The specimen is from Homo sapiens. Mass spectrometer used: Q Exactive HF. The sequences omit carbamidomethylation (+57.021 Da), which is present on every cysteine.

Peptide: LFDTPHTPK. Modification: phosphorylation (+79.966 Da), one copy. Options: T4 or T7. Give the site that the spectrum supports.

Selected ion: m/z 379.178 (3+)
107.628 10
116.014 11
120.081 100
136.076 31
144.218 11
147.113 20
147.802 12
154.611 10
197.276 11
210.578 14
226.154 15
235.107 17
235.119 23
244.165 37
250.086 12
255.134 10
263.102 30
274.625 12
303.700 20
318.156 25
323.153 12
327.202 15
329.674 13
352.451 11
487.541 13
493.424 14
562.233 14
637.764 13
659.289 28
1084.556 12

Ion(s) y4 at 562.233 and y5 at 659.289: match for T7, no match for T4. The site is T7, and the peptide is written LFDTPHT[+79.9663]PK.

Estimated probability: 0.98
Interpreted peaks: y1 147.11, y2 244.17, y4 562.23, y5 659.29, y2-H2O 226.15, y3-H3PO4 327.20, imm. F 120.08